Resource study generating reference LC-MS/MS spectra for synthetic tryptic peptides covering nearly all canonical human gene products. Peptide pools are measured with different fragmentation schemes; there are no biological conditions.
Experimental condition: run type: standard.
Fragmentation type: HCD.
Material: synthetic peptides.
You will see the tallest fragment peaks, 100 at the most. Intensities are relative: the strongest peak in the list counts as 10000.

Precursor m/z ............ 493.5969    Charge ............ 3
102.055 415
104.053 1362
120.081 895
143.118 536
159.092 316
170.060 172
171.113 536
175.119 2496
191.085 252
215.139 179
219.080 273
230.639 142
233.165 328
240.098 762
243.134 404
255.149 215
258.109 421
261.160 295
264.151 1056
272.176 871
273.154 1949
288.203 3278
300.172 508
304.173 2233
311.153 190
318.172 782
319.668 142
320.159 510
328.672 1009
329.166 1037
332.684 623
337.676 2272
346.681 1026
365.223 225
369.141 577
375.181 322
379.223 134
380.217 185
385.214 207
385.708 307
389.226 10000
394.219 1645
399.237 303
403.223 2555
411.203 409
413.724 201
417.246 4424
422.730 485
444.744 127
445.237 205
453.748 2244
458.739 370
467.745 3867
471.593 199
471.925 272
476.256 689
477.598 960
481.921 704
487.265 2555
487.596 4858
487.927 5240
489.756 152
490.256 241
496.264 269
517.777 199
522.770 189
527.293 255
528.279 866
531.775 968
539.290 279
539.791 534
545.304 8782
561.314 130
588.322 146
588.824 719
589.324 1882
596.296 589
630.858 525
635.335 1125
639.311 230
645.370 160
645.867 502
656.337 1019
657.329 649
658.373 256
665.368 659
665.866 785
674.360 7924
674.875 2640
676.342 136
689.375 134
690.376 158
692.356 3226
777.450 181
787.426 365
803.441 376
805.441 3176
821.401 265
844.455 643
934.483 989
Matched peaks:
ion	m/z
y1	175.119
y2	288.203
y3	417.246
y4	545.304
y4(2+)	273.154
y5(2+)	337.676
y6	787.426
y6(2+)	394.219
y7	844.455
y7(2+)	422.730
y8(2+)	496.264
y10(2+)	630.858
b2	219.080
b3	375.181
b5	635.335
b5(2+)	318.172
b6	692.356
b6(2+)	346.681
b7	805.441
b7(2+)	403.223
b8	934.483
b8(2+)	467.745
b9(2+)	531.775
b10(2+)	596.296
y3-H2O	399.237
y4-H2O	527.293
y4-NH3	528.279
y4-H2O(2+)	264.151
y5-H2O	656.337
y5-H2O(2+)	328.672
y5-NH3(2+)	329.166
y6-H2O(2+)	385.214
y6-NH3(2+)	385.708
y7-H2O(2+)	413.724
y11-H2O(2+)	665.368
y11-NH3(2+)	665.866
b8-H2O(2+)	458.739
b9-H2O(2+)	522.770
a2	191.085
a7	777.450
parent-H2O(3+)	487.596
parent-NH3(3+)	487.927
internal GL-CO	143.118
internal GL	171.113
internal LE-CO	215.139
internal LF-CO	233.165
internal EQ-H2O	240.098
internal LE	243.134
internal EQ	258.109
internal LF	261.160
E immonium	102.055
M immonium	104.053
F immonium	120.081
First choice: MSRLFGLEQEIR
Confidence: 99%
Could also be: n/a
Matched intensity: 62%
Backbone bonds with an ion: 10 of 11
Measured neutral mass: 1477.769 Da
Residues the ladder does not order: M1-S2